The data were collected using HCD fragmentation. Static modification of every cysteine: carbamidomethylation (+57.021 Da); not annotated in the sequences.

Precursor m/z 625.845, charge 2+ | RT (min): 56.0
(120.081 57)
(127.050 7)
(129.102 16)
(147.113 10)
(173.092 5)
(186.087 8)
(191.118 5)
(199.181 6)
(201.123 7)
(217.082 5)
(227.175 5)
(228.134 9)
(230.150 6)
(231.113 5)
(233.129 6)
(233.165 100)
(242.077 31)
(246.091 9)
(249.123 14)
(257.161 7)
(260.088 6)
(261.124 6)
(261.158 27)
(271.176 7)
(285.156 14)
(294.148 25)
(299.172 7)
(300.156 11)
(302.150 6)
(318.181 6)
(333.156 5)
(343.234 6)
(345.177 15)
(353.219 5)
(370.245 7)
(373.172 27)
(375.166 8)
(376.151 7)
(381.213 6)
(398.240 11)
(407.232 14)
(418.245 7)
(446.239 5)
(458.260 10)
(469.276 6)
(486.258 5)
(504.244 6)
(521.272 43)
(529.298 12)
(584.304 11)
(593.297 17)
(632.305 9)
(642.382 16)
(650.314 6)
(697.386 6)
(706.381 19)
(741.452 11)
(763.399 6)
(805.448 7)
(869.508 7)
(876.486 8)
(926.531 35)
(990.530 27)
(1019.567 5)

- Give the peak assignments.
  120.081 imm(F); 129.102 y1-H2O+; 147.113 y1+; 186.087 int GGA; 228.134 int LGG; 230.150 y2-CH4SO+; 233.165 a2+; 261.124 int IM[Oxidation]; 261.158 b2+; 285.156 int GGAV; 294.148 y2+; 299.172 int LGGA; 300.156 int LAD; 318.181 b3+; 343.234 y3-CH4SO+; 345.177 y6-NH3++; 376.151 int DIM[Oxidation]; 407.232 y3+; 418.245 a5+; 446.239 b5+; 458.260 y4-CH4SO+; 504.244 y4-H2O+; 529.298 y5-CH4SO+; 593.297 y5+; 642.382 y6-CH4SO+; 706.381 y6+; 741.452 y7-CH4SO+; 805.448 y7+; 869.508 y9-CH4SO+; 876.486 y8+; 926.531 y10-CH4SO+; 990.530 y10+

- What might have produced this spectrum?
  FLGGAVLADIM[Oxidation]K (99%)

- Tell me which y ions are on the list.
  y1, y2, y3, y5, y6, y7, y8 and y10.

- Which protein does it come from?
  Actin-related protein 2 (ACTR2, P61160), residues 355 to 366.

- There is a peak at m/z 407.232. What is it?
  The signal at m/z 407.232 corresponds to y3+, namely the last 3 residues (IMK), charge 1+.